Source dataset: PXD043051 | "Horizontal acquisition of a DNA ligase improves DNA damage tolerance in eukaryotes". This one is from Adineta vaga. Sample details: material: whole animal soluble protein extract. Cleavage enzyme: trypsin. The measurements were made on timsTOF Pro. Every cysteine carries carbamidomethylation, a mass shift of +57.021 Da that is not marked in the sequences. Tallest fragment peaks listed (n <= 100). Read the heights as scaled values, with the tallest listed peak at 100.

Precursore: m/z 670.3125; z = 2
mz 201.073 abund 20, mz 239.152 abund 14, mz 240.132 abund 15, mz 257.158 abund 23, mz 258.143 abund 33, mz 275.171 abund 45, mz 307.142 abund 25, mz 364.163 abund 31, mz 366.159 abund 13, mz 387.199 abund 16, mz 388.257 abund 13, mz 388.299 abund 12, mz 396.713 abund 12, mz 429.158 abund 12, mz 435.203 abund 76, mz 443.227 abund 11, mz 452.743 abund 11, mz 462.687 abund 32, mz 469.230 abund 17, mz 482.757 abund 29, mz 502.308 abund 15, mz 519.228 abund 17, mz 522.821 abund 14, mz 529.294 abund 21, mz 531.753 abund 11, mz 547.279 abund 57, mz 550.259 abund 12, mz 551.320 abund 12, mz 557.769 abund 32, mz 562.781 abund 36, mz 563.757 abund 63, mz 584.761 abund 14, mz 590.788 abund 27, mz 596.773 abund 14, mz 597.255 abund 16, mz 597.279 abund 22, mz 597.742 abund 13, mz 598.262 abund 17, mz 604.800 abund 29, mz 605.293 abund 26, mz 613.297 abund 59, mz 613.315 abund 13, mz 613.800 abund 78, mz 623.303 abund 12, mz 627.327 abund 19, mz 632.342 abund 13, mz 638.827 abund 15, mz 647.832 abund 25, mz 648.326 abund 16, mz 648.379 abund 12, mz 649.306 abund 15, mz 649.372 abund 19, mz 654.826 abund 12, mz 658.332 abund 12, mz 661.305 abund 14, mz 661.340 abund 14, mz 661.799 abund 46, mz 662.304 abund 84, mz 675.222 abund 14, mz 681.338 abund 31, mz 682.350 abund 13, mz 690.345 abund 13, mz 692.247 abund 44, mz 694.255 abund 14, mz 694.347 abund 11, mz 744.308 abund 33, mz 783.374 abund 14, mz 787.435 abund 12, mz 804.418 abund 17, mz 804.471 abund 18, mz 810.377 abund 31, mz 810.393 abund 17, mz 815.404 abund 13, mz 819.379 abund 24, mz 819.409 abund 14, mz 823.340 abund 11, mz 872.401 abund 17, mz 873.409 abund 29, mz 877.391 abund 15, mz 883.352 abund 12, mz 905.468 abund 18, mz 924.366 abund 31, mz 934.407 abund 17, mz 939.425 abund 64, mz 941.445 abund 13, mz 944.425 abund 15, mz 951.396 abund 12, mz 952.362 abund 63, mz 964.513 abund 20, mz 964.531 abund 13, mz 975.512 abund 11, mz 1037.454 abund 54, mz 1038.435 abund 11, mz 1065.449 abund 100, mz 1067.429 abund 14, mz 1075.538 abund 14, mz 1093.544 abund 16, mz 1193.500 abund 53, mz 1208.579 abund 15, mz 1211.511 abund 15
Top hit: MDECRPYLQK [99%]
Molecular formula: C56H90N16O18S2
Theoretical neutral mass: 1338.6060 Da
Mass error: +3.3 ppm
Intensity explained: 32%
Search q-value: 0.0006
Measured neutral mass: 1338.610 Da
Residues whose order the peaks leave open: none
Peak labels: 1065.449 -> b8; 952.362 -> b7; 547.279 -> y8²⁺; 1037.454 -> a8; 1193.500 -> b9; 661.799 -> prec-NH3²⁺; 275.171 -> y2; 692.247 -> b5; 258.143 -> y2-NH3; 924.366 -> a7; 604.800 -> y9²⁺; 482.757 -> y7²⁺; 964.513 -> y7; 804.471 -> y6; 597.255 -> b9²⁺; 1093.544 -> y8; 1208.579 -> y9; 661.305 -> prec-H2O²⁺; 1075.538 -> y8-H2O; 675.222 -> b5-NH3; 388.257 -> y3; 648.379 -> y5; 787.435 -> y6-NH3; 551.320 -> y4